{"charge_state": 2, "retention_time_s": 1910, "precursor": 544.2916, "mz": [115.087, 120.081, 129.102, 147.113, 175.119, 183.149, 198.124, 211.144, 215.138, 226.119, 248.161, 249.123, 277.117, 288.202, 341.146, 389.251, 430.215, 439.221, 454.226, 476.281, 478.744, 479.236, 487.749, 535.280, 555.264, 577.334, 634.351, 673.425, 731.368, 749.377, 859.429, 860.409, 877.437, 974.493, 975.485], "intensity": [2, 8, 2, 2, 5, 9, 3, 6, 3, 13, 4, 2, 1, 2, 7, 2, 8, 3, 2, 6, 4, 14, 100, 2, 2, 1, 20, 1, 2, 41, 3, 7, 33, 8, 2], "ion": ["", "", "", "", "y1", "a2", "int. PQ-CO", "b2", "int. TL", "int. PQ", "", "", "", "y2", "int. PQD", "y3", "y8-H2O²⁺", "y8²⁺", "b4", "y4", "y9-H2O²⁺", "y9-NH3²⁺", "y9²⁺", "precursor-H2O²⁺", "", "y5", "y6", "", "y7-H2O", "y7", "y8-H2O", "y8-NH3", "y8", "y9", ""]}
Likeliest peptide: LPQDGTSTLR (high)
PTMs: none; Calculated mass: 1086.5669 Da; Intensity explained: 92%; Bond coverage: 9 of 9; Protein: Proenkephalin-A (PENK, P01210); Taxon: Homo sapiens; Measured neutral mass: 1086.569 Da

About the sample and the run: This one is from Homo sapiens. MS2 fragmentation method: HCD.